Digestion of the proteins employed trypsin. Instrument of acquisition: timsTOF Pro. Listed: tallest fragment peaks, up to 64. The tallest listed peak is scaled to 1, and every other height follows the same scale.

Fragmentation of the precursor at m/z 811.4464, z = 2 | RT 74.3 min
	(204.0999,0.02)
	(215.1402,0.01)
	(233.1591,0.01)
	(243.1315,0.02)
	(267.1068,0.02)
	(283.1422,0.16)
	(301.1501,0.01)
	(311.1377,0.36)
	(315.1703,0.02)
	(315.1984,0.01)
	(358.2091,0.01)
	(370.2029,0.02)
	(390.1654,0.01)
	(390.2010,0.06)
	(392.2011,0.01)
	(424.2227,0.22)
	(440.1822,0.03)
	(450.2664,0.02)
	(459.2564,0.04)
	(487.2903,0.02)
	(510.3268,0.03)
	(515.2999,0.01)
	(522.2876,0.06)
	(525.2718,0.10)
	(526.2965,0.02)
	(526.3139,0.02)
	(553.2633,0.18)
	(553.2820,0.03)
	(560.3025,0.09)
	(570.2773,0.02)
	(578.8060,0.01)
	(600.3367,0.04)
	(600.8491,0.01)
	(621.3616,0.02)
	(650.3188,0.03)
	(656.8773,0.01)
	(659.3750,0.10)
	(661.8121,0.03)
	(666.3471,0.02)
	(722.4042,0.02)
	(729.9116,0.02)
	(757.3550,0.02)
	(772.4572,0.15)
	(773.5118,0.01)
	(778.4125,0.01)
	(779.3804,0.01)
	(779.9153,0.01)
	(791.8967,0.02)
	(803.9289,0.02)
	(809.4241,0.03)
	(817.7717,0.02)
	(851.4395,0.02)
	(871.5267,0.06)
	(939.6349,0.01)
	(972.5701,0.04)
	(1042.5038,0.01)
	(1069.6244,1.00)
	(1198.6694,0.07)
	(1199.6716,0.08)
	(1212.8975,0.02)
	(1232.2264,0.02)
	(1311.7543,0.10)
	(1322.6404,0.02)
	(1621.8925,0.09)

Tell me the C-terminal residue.
K, lysine.

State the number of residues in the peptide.
14 amino acid residues.

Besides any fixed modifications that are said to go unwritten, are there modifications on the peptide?
No reportable modification.

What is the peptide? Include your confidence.
YFIEPTVIVTTNPK
Est. probability: 0.99

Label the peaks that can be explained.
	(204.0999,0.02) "unknown"
	(215.1402,0.01) "unknown"
	(233.1591,0.01) "unknown"
	(243.1315,0.02) "unknown"
	(267.1068,0.02) "unknown"
	(283.1422,0.16) "a2"
	(301.1501,0.01) "unknown"
	(311.1377,0.36) "b2"
	(315.1703,0.02) "unknown"
	(315.1984,0.01) "unknown"
	(358.2091,0.01) "y3"
	(370.2029,0.02) "unknown"
	(390.1654,0.01) "unknown"
	(390.2010,0.06) "internal FIE"
	(392.2011,0.01) "unknown"
	(424.2227,0.22) "b3"
	(440.1822,0.03) "unknown"
	(450.2664,0.02) "unknown"
	(459.2564,0.04) "y4"
	(487.2903,0.02) "unknown"
	(510.3268,0.03) "internal PTVIV"
	(515.2999,0.01) "unknown"
	(522.2876,0.06) "unknown"
	(525.2718,0.10) "a4"
	(526.2965,0.02) "unknown"
	(526.3139,0.02) "y10-H2O++"
	(553.2633,0.18) "b4"
	(553.2820,0.03) "unknown"
	(560.3025,0.09) "y5"
	(570.2773,0.02) "unknown"
	(578.8060,0.01) "unknown"
	(600.3367,0.04) "unknown"
	(600.8491,0.01) "unknown"
	(621.3616,0.02) "unknown"
	(650.3188,0.03) "b5"
	(656.8773,0.01) "unknown"
	(659.3750,0.10) "y6"
	(661.8121,0.03) "unknown"
	(666.3471,0.02) "unknown"
	(722.4042,0.02) "unknown"
	(729.9116,0.02) "y13++"
	(757.3550,0.02) "unknown"
	(772.4572,0.15) "y7"
	(773.5118,0.01) "unknown"
	(778.4125,0.01) "unknown"
	(779.3804,0.01) "unknown"
	(779.9153,0.01) "unknown"
	(791.8967,0.02) "unknown"
	(803.9289,0.02) "unknown"
	(809.4241,0.03) "unknown"
	(817.7717,0.02) "unknown"
	(851.4395,0.02) "unknown"
	(871.5267,0.06) "y8"
	(939.6349,0.01) "unknown"
	(972.5701,0.04) "y9"
	(1042.5038,0.01) "unknown"
	(1069.6244,1.00) "y10"
	(1198.6694,0.07) "y11"
	(1199.6716,0.08) "y11 M+1"
	(1212.8975,0.02) "unknown"
	(1232.2264,0.02) "unknown"
	(1311.7543,0.10) "y12"
	(1322.6404,0.02) "unknown"
	(1621.8925,0.09) "prec"

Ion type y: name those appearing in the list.
y3, y4, y5, y6, y7, y8, y9, y10, y11, y12 and y13.

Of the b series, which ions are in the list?
b2, b3, b4 and b5.

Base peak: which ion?
That peak, m/z 1069.6244, is y10: the last 10 residues (PTVIVTTNPK), charge 1+.

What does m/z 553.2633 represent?
m/z: 553.2633 | Ion: b4 | Description: the first 4 residues (YFIE), charge 1+